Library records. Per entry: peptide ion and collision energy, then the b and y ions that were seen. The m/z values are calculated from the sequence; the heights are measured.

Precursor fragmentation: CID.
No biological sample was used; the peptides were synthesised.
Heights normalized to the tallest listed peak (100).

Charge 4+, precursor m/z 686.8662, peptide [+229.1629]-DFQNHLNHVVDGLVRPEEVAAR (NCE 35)
m/z 598.841, intensità 100.0 y11 2+
m/z 880.974, intensità 67.0 y16 2+
m/z 705.889, intensità 49.0 y13 2+
m/z 755.423, intensità 40.0 y14 2+
m/z 774.891, intensità 36.0 b11 2+
m/z 823.952, intensità 35.0 y15 2+
m/z 436.217, intensità 26.0 b5 2+
m/z 618.310, intensità 25.0 b8 2+
m/z 734.367, intensità 25.0 b4
m/z 667.844, intensità 22.0 b9 2+
m/z 549.780, intensità 21.0 b7 2+
m/z 658.688, intensità 17.0 b15 3+
m/z 671.033, intensità 17.0 y18 3+
m/z 492.759, intensità 16.0 b6 2+
m/z 771.400, intensità 16.0 y7
m/z 937.516, intensità 15.0 y17 2+
m/z 656.354, intensità 14.0 y12 2+
m/z 833.770, intensità 13.0 b20 3+
m/z 777.068, intensità 12.0 b18 3+
m/z 800.756, intensità 11.0 y21 3+
m/z 857.449, intensità 11.0 b21 3+
m/z 871.426, intensità 11.0 b5
m/z 620.324, intensità 10.0 b3
m/z 625.346, intensità 8.0 y17 3+
m/z 416.262, intensità 7.0 y4
m/z 717.378, intensità 7.0 b10 2+
m/z 545.304, intensità 6.0 y5
m/z 570.330, intensità 6.0 y10 2+
m/z 587.652, intensità 6.0 y16 3+
m/z 674.347, intensità 6.0 y6
m/z 984.510, intensità 6.0 b6
m/z 345.197, intensità 4.0 b1
m/z 535.937, intensità 4.0 b12 3+
m/z 803.402, intensità 4.0 b12 2+
m/z 810.091, intensità 4.0 b19 3+
m/z 464.254, intensità 3.0 y8 2+
m/z 478.588, intensità 3.0 b10 3+
m/z 709.047, intensità 3.0 y19 3+
m/z 859.944, intensità 3.0 b13 2+
m/z 342.861, intensità 2.0 y9 3+
m/z 386.203, intensità 2.0 y7 2+
m/z 513.788, intensità 2.0 y9 2+
m/z 573.632, intensità 2.0 b13 3+
m/z 606.655, intensità 2.0 b14 3+
m/z 1063.067, intensità 2.0 y19 2+
m/z 1098.553, intensità 2.0 b7
m/z 1196.675, intensità 2.0 y11
m/z 437.905, intensità 1.0 y12 3+
m/z 751.733, intensità 1.0 y20 3+

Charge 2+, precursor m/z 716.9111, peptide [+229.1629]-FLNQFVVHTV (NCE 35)
m/z 1077.629, intensità 100.0 b7
m/z 607.848, intensità 91.0 b8 2+
m/z 658.372, intensità 74.0 b9 2+
m/z 978.561, intensità 54.0 b6
m/z 879.493, intensità 17.0 b5
m/z 356.193, intensità 15.0 y3
m/z 490.323, intensità 15.0 b2
m/z 732.424, intensità 10.0 b4
m/z 377.239, intensità 7.0 b1
m/z 455.261, intensità 6.0 y4
m/z 472.253, intensità 5.0 y8 2+
m/z 604.366, intensità 4.0 b3
m/z 554.330, intensità 2.0 y5
m/z 701.398, intensità 2.0 y6
m/z 943.500, intensità 2.0 y8
m/z 1056.584, intensità 2.0 y9
m/z 1214.688, intensità 1.0 b8

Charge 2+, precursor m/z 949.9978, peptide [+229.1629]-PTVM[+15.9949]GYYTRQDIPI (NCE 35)
m/z 779.382, intensità 100.0 b11 2+
m/z 835.924, intensità 84.9 b12 2+
m/z 884.451, intensità 9.1 b13 2+
m/z 894.459, intensità 9.1 b6
m/z 527.339, intensità 6.1 b3
m/z 1670.841, intensità 6.1 b12
m/z 1225.621, intensità 3.0 y10

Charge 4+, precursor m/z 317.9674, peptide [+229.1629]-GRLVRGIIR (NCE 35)
m/z 288.203, intensità 100.0 y2
m/z 357.243, intensità 73.3 y6 2+
m/z 271.187, intensità 68.9 b5 3+
m/z 222.150, intensità 57.8 b2 2+
m/z 413.785, intensità 57.8 y7 2+
m/z 365.583, intensità 51.1 b8 3+
m/z 328.226, intensità 46.7 b4 2+
m/z 175.119, intensità 37.8 y1
m/z 434.788, intensità 31.1 b6 2+
m/z 458.309, intensità 31.1 y4
m/z 290.194, intensità 28.9 b6 3+
m/z 278.692, intensità 22.2 b3 2+
m/z 307.708, intensità 20.0 y5 2+
m/z 401.287, intensità 20.0 y3
m/z 287.192, intensità 11.1 b1
m/z 201.147, intensità 8.9 y3 2+
m/z 276.192, intensità 8.9 y7 3+
m/z 547.872, intensità 8.9 b8 2+
m/z 491.835, intensità 6.7 y8 2+
m/z 406.277, intensità 4.4 b5 2+
m/z 556.377, intensità 4.4 b3
m/z 229.658, intensità 2.2 y4 2+

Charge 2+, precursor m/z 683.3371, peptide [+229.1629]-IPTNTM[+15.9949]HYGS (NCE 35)
m/z 602.305, intensità 100.0 b8 2+
m/z 520.773, intensità 76.0 b7 2+
m/z 630.816, intensità 65.0 b9 2+
m/z 903.481, intensità 33.0 b6
m/z 1023.420, intensità 29.0 y9
m/z 343.254, intensità 24.0 b1
m/z 463.194, intensità 12.0 y4
m/z 655.398, intensità 12.0 b4
m/z 1040.540, intensità 11.0 b7
m/z 756.445, intensità 7.0 b5
m/z 512.214, intensità 4.0 y9 2+
m/z 610.229, intensità 4.0 y5
m/z 326.135, intensità 2.0 y3
m/z 541.355, intensità 2.0 b3
m/z 711.277, intensità 2.0 y6
m/z 825.320, intensità 1.0 y7

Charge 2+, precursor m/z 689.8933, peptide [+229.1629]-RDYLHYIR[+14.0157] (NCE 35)
m/z 457.756, intensità 100.0 b5 2+
m/z 878.488, intensità 100.0 y6
m/z 539.288, intensità 94.0 b6 2+
m/z 993.515, intensità 71.0 y7
m/z 501.298, intensità 65.0 b2
m/z 1190.652, intensità 63.0 b7
m/z 595.830, intensità 59.0 b7 2+
m/z 602.341, intensità 45.0 y4
m/z 386.271, intensità 39.0 b1
m/z 465.282, intensità 39.0 y3
m/z 914.505, intensità 23.0 b5
m/z 777.446, intensità 21.0 b4
m/z 1077.568, intensità 21.0 b6
m/z 389.226, intensità 14.0 b4 2+
m/z 664.362, intensità 10.0 b3
m/z 715.425, intensità 9.0 y5
m/z 301.674, intensità 7.0 y4 2+
m/z 302.219, intensità 6.0 y2
m/z 439.748, intensità 3.0 y6 2+
m/z 497.261, intensità 3.0 y7 2+
m/z 358.216, intensità 2.0 y5 2+